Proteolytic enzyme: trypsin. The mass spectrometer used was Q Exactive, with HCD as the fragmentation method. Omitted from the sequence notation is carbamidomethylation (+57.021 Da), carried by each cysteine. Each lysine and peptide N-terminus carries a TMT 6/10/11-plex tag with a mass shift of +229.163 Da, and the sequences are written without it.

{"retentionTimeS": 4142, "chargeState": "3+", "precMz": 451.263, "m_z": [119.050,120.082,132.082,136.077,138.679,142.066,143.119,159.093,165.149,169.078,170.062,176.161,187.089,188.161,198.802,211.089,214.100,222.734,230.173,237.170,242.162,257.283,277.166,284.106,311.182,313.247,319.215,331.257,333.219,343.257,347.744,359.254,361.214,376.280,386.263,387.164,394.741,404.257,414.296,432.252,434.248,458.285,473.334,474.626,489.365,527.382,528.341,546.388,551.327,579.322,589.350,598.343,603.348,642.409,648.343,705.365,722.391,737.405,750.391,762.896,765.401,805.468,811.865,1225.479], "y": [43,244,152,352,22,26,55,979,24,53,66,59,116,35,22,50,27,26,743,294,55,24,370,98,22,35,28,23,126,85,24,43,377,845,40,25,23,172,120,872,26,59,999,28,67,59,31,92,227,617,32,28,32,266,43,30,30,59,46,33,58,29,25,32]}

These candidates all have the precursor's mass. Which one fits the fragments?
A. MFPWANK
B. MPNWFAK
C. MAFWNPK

The answer is C.

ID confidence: 0.99
What each peak is:
y1: 376.28
y2: 473.33
y2++: 237.17
b1: 361.21
b2: 432.25
b3: 579.32
b4: 765.40
y1-NH3: 359.25
a1: 333.22
a2: 404.26
a3: 551.33
a4: 737.41
imm. F: 120.08
imm. W: 159.09
whole tag: 230.17